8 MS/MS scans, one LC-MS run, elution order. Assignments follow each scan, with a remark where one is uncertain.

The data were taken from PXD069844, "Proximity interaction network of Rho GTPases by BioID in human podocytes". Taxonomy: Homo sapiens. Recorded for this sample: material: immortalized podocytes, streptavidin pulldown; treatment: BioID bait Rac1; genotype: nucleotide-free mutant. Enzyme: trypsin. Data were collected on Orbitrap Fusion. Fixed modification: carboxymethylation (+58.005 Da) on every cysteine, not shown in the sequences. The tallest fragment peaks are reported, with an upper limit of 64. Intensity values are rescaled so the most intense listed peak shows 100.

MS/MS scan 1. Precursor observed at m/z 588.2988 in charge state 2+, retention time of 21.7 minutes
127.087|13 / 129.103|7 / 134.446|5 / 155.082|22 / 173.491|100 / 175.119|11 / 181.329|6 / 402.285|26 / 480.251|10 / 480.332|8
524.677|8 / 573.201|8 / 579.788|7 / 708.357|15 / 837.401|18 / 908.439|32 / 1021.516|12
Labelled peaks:
m/z 708.357: y7
m/z 837.401: y8 +E
m/z 908.439: y9 +A
m/z 1021.516: y10 +L
m/z 155.082: b2 +GP
m/z 129.103: y1-H2O
m/z 127.087: a2
m/z 579.788: precursor-NH3²⁺
Rank 1: GPLAESSDSGKK [90%]
Precursor error: +0.1 ppm; Share of listed intensity explained: 41%; Protein's organism: Homo sapiens

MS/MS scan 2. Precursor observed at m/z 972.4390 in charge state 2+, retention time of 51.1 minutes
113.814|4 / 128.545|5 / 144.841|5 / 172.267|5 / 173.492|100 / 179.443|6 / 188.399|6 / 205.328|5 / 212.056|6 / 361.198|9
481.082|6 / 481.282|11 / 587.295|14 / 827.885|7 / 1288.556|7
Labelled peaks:
m/z 361.198: y2 +WR
m/z 587.295: y4 +PE
m/z 1288.556: y10
Rank 1: AKAEQQAQEDEEPEWR [60%]

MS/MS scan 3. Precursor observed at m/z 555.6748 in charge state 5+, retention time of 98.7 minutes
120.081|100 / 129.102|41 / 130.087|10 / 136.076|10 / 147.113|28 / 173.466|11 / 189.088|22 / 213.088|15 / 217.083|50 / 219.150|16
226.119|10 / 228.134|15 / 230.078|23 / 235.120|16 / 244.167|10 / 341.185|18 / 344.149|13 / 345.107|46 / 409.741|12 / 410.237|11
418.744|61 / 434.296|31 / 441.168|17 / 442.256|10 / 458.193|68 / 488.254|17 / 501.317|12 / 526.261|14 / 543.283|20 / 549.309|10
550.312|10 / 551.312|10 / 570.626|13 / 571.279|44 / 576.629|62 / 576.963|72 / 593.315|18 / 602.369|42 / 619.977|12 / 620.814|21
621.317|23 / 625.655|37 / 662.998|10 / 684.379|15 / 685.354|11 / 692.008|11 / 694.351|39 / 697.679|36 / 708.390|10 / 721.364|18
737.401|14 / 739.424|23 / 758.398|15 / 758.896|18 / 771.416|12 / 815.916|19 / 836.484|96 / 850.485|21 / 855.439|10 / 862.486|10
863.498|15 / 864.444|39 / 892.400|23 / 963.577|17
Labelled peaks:
m/z 147.113: y1 +K
m/z 244.167: y2 +P
m/z 501.317: y4 +TR
m/z 602.369: y5 +T
m/z 739.424: y6 +H
m/z 836.484: y7 +P
m/z 418.744: y7²⁺
m/z 620.814: y11²⁺
m/z 758.398: y13²⁺ +KF
m/z 815.916: y14²⁺ +D
m/z 864.444: y15²⁺ +P
m/z 576.629: y15³⁺
m/z 625.655: y16³⁺ +F
m/z 697.679: y18³⁺ +SE
m/z 228.134: b2 +IN
m/z 458.193: b4 +DD
m/z 571.279: b5 +L
m/z 694.351: b12²⁺
m/z 129.102: y1-H2O
m/z 130.087: y1-NH3
m/z 409.741: y7-H2O²⁺
m/z 410.237: y7-NH3²⁺
m/z 855.439: y15-H2O²⁺
m/z 441.168: b4-NH3
m/z 685.354: b12-H2O²⁺
m/z 543.283: a5
m/z 189.088: int(SE-CO)
m/z 213.088: int(PD)
m/z 217.083: int(SE)
m/z 230.078: int(ND)
m/z 235.120: int(PH)
m/z 341.185: int(PDK)
m/z 344.149: int(DDL)
m/z 345.107: int(NDD)
m/z 488.254: int(FPDK)
m/z 120.081: F immonium
m/z 576.963: y15³⁺+i
m/z 621.317: y11²⁺+i
m/z 758.896: y13²⁺+i
Rank 1: INDDLISEFPDKFGSCVPHTTRPK [99%]
Precursor error: -0.2 ppm; Share of listed intensity explained: 78%

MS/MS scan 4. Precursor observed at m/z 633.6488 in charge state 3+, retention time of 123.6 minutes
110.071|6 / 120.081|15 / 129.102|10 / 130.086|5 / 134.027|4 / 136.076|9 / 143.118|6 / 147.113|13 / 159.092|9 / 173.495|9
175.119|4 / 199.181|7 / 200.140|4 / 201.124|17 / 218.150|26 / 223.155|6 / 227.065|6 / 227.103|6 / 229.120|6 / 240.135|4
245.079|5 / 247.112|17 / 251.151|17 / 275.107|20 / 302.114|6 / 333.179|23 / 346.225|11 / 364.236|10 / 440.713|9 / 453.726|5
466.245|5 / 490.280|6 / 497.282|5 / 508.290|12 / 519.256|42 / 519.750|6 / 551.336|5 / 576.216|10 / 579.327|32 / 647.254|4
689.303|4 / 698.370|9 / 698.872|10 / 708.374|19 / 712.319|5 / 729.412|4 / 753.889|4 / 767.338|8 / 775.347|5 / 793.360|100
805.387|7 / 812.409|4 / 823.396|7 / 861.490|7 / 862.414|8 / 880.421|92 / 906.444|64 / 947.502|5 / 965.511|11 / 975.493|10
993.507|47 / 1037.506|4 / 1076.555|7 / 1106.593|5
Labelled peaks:
m/z 147.113: y1 +K
m/z 218.150: y2 +A
m/z 333.179: y3 +D
m/z 519.256: y4 +W
m/z 793.360: y6 +CI
m/z 906.444: y7 +I
m/z 453.726: y7²⁺
m/z 1076.555: y9 +GL
m/z 251.151: b2 +HL
m/z 364.236: b3 +I
m/z 508.290: b5 +SG
m/z 579.327: b6 +A
m/z 708.374: b7 +E
m/z 823.396: b8 +D
m/z 880.421: b9 +G
m/z 440.713: b9²⁺
m/z 993.507: b10 +L
m/z 1106.593: b11 +I
m/z 129.102: y1-H2O
m/z 130.086: y1-NH3
m/z 200.140: y2-H2O
m/z 201.124: y2-NH3
m/z 775.347: y6-H2O
m/z 346.225: b3-H2O
m/z 490.280: b5-H2O
m/z 805.387: b8-H2O
m/z 862.414: b9-H2O
m/z 975.493: b10-H2O
m/z 223.155: a2
m/z 551.336: a6
m/z 965.511: a10
m/z 227.065: int(ED-H2O)
m/z 245.079: int(ED)
m/z 247.112: int(IC-CO)
m/z 275.107: int(IC)
m/z 302.114: int(WD)
m/z 576.216: int(CIWD)
m/z 110.071: H immonium
m/z 159.092: W immonium
Rank 1: HLISGAEDGLICIWDAK [99%]
Precursor error: +0.1 ppm; Share of listed intensity explained: 82%; Protein's organism: Homo sapiens

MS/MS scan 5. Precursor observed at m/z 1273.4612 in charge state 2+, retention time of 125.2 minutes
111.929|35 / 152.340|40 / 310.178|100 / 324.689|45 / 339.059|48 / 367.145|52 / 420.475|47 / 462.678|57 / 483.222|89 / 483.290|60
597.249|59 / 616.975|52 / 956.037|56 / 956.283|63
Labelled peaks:
m/z 310.178: y2 +YK
m/z 597.249: y5 +GDD
Rank 1: NCECLSCIDCGKDFWGDDYK [60%]

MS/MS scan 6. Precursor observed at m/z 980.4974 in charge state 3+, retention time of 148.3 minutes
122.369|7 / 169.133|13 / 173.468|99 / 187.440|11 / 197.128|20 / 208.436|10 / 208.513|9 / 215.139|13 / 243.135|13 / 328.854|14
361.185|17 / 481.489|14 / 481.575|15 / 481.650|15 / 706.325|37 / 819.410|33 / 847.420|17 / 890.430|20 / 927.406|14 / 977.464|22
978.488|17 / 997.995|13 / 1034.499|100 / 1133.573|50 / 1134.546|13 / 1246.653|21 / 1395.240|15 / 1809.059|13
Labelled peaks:
m/z 361.185: y3 +EGR
m/z 706.325: y6 +CAL
m/z 819.410: y7 +L
m/z 890.430: y8 +A
m/z 977.464: y9 +S
m/z 1034.499: y10 +G
m/z 1133.573: y11 +V
m/z 1246.653: y12 +I
m/z 243.135: b2 +EL
m/z 847.420: b15²⁺
m/z 215.139: a2
m/z 169.133: int(PV-CO)
m/z 197.128: int(PV)
Rank 1: ELLTEFGYKGEETPVIVGSALCALEGR [90%]
Precursor error: +2.4 ppm; Share of listed intensity explained: 57%; Protein's organism: Homo sapiens

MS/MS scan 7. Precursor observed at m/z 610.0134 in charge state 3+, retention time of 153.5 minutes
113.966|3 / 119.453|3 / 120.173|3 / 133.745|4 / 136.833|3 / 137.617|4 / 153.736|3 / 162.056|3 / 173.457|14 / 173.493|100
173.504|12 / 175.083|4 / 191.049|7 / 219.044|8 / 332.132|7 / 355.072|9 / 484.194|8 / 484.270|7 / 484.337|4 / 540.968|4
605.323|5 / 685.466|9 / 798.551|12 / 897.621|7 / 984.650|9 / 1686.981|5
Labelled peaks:
m/z 685.466: y6
m/z 798.551: y7 +L
m/z 897.621: y8 +V
m/z 984.650: y9 +S
m/z 219.044: b2 +GC
m/z 332.132: b3 +I
m/z 191.049: a2
Rank 1: GCIVDANLSVLNLVIVK [90%]
Precursor error: +0.4 ppm; Share of listed intensity explained: 23%; Protein's organism: Homo sapiens

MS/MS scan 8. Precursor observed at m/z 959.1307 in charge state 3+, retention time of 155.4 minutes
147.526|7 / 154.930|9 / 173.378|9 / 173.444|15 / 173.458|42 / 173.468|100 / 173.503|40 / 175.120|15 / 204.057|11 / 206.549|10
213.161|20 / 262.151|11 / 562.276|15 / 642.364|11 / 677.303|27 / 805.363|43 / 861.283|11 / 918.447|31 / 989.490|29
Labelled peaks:
m/z 175.120: y1 +R
m/z 262.151: y2 +S
m/z 562.276: y4 +WN
m/z 677.303: y5 +D
m/z 805.363: y6 +Q
m/z 918.447: y7 +L
m/z 989.490: y8 +A
m/z 213.161: b2 +VL
Rank 1: VLILDEATSALDVQCEQALQDWNSR [90%]
Precursor error: -0.1 ppm; Share of listed intensity explained: 42%; Protein's organism: Homo sapiens